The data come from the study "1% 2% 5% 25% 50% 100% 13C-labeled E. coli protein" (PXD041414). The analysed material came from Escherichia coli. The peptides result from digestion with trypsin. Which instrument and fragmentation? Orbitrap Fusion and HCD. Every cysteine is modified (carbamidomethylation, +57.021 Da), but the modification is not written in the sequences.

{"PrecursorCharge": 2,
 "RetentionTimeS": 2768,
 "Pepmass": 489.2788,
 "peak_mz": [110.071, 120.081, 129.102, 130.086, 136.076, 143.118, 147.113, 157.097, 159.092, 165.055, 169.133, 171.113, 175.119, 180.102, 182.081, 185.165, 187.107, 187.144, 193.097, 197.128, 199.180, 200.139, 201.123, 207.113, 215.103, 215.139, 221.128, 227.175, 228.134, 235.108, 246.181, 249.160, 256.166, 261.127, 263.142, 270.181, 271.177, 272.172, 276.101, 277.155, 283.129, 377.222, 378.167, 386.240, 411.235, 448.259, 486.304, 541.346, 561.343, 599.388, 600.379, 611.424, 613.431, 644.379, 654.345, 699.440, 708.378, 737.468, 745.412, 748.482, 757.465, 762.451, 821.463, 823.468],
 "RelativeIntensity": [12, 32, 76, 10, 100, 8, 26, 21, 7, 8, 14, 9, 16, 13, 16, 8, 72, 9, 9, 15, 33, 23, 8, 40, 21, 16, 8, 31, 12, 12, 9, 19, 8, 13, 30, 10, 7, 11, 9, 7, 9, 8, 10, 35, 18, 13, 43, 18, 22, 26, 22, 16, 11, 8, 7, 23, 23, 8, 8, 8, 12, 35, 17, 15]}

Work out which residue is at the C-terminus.
The residue is lysine (K).

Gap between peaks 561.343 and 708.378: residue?
They sit 147.035 apart, and that matches methionine (M) with oxidation (residue mass 147.035).

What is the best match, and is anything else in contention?
GVLM(ox)IAMVK 99%

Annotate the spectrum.
y(1) +K: 147.113
y(2) +V: 246.181
y(3) +M: 377.222
y(4) +A: 448.259
y(5) +I: 561.343
y(6) +M(ox): 708.378
y(7) +L: 821.463
y(7)^2: 411.235
b(2) +GV: 157.097
b(3) +L: 270.181
y(1)-NH3: 130.086
y(6)-CH4SO: 644.379
y(7)-CH4SO: 757.465
a(2): 129.102
Looks chimeric with: DVYLTIPR, 2+, precursor 488.78. Ions: y(1) 175.119, b(2) 215.103, y(2) 272.172, b(3) 378.167, y(4) 486.304, y(5) 599.388, y(6) 762.451